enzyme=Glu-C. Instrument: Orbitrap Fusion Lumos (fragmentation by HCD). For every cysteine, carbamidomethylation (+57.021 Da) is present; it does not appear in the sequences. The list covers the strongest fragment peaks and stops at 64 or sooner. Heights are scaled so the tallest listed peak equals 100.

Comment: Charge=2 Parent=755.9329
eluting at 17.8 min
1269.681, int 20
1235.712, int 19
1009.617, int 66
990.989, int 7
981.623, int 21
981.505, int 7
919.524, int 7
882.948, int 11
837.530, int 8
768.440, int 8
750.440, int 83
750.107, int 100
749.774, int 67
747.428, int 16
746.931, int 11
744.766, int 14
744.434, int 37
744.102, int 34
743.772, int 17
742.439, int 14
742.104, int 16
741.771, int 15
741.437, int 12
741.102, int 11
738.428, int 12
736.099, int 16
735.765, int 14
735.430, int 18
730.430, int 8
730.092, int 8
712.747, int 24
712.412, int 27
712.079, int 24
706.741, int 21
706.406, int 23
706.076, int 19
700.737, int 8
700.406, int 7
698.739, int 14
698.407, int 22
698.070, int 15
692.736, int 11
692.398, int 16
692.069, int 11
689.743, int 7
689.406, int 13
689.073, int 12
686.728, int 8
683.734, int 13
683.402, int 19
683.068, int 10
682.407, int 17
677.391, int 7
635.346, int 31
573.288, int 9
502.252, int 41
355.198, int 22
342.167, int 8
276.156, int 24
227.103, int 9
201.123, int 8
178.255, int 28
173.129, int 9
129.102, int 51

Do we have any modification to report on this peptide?
No reportable modification.

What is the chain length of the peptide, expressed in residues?
Number of residues: 13.

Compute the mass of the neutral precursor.
Using (m/z − 1.00728) × 2, the mass is 1509.851 Da.

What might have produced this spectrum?
KIPRTLQTAPEKE (prob. 99%)

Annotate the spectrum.
y2 = 276.156, int(PEK) = 355.198, y4 = 502.252, y5 = 573.288, y11^2 = 635.346, b12^2 = 682.407, parent-H2O^2 = 746.931, parent-H2O^2+i = 747.428, b7 = 837.530, a9 = 981.623, b9 = 1009.617, b11 = 1235.712, y11 = 1269.681

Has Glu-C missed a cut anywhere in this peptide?
1 (after E11).

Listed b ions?
b7, b9, b11 and b12.